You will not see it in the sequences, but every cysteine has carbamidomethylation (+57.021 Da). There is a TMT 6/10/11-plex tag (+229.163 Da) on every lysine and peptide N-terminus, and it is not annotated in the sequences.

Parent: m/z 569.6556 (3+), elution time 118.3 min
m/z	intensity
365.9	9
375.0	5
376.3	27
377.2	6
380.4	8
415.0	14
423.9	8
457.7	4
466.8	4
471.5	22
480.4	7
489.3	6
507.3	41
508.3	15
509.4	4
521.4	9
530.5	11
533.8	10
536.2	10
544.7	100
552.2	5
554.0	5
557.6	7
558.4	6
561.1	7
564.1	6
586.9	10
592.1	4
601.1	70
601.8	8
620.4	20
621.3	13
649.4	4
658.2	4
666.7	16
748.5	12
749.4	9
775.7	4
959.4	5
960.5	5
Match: NHMFSIQIMK (confidence 99%)
Modified residues: only the fixed ones
Formula: C71[13C]8H129N17[15N]2O18S2
Calculated mass: 1705.9413 Da
Backbone bonds with an ion: 5 of 9
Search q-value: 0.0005
Protein: Ral GTPase-activating protein subunit alpha-1 (RALGAPA1, Q6GYQ0)
Precursor neutral mass: 1705.945 Da
Explained peaks:
365.9	9	?
375.0	5	?
376.3	27	y1+
377.2	6	y1+ isotope
380.4	8	?
415.0	14	b5-H2O++
423.9	8	b5++
457.7	4	?
466.8	4	?
471.5	22	b6-H2O++
480.4	7	b6++
489.3	6	y2-H2O+
507.3	41	y2+
508.3	15	y2+ isotope
509.4	4	?
521.4	9	?
530.5	11	?
533.8	10	?
536.2	10	?
544.7	100	b7++
552.2	5	?
554.0	5	?
557.6	7	?
558.4	6	?
561.1	7	?
564.1	6	?
586.9	10	?
592.1	4	?
601.1	70	b8++
601.8	8	?
620.4	20	y3+
621.3	13	?
649.4	4	?
658.2	4	?
666.7	16	b9++
748.5	12	y4+
749.4	9	?
775.7	4	?
959.4	5	b6+
960.5	5	?

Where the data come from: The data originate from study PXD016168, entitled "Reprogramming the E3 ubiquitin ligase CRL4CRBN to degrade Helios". The sample analysed here came from Homo sapiens. The sample: run type: fraction series; strain: Jurkat; material: cells; health: T-cell acute lymphoblastic leukemia cell line; time: 4 hours; tmt channels: vehicle (DMSO) x3, ALV1 1 µM, ALV2 1 µM; fraction: 2. Protein cleavage by trypsin. Acquisition details: instrument Orbitrap Fusion Lumos, fragmentation CID. Fragment masses are of low resolution, good to about 0.5 m/z.